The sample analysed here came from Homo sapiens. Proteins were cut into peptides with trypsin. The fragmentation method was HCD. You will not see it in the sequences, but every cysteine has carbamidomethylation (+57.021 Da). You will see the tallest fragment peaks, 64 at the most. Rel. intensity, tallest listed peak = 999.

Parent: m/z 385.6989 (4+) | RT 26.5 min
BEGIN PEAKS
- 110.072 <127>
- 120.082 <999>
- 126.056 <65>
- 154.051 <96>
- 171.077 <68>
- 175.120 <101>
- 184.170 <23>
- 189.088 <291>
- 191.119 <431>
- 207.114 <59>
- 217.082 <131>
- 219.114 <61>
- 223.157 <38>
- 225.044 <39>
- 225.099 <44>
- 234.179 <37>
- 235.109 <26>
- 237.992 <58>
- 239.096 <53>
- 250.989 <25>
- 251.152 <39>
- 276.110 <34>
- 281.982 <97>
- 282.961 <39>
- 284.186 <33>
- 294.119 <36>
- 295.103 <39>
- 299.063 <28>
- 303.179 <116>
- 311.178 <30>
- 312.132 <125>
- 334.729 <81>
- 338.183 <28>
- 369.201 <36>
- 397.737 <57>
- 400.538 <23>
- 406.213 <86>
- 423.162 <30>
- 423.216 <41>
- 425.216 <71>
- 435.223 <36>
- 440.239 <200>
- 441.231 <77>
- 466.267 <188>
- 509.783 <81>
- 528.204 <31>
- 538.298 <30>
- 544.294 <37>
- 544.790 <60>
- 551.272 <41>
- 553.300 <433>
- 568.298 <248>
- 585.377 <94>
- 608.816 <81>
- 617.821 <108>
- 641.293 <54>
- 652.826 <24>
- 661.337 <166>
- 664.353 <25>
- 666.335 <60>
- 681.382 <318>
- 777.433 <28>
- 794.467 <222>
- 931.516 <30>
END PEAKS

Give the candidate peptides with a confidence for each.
{"AFSQ[Deamidated]SSHLIQHQR": "near certain, 99%"}

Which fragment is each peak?
imm. H 110.072
imm. F 120.082
y1 175.120
int. SQ[Deamidated]-CO 189.088
a2 191.119
int. FS-CO 207.114
int. SQ[Deamidated] 217.082
b2 219.114
int. HL-CO 223.157
int. SH 225.099
int. FS 235.109
int. HL 251.152
int. SSH-H2O 294.119
y2 303.179
y7+++ 311.178
int. SSH 312.132
int. SHL 338.183
y9+++ 369.201
y6++ 397.737
y3-NH3 423.216
int. SSHL 425.216
y3 440.239
y11+++ 441.231
y7++ 466.267
y8++ 509.783
y9-H2O++ 544.294
y9-NH3++ 544.790
y4-NH3 551.272
y9++ 553.300
y4 568.298
y10-H2O++ 608.816
y10++ 617.821
y11-NH3++ 652.826
y11++ 661.337
y5-NH3 664.353
y5 681.382
y6-NH3 777.433
y6 794.467

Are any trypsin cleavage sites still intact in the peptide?
Zero.

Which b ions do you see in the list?
b2.

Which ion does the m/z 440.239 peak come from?
At m/z 440.239: y3, corresponding to the last 3 residues (HQR), charge 1+.

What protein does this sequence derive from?
Zinc finger protein 3 (ZNF3, P17036), residues 236 to 248.